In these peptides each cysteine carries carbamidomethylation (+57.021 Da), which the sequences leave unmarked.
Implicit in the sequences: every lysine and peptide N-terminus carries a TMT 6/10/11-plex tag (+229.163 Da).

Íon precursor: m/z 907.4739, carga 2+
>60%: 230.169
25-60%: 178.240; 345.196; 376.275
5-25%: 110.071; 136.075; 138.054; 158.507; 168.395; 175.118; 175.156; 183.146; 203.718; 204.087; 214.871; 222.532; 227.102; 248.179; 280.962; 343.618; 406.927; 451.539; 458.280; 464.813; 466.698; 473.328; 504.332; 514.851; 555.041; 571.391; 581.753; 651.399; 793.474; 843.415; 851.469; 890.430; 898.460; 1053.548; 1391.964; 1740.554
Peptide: DLSSEEMAAFQK
Confidence: 0.99
Alternatives: none
Mods: only the fixed ones; Molecular formula: C73[13C]8H130N16[15N]2O26S; Precursor error: -0.1 ppm; Intensity explained: 41%; Cleavages seen: 8 of 11; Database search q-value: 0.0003; Source protein: Large ribosomal subunit protein uL11m (MRPL11, A0ABI8AS11); Residues: 126-137; Protein's organism: Felis catus; Residues the ladder does not order: S3-E5
Annotation: tag ion (230.169), b1 (345.196), y1 (376.275), b2 (458.280), y2 (504.332), y3 (651.399), y5 (793.474), b6 (890.430), precursor-H2O++ (898.460), y7 (1053.548)

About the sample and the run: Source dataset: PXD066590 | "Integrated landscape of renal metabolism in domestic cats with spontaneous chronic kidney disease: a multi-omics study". Sample origin: Felis catus. Cleavage enzyme: trypsin. Instrument for these spectra: Orbitrap Fusion Lumos.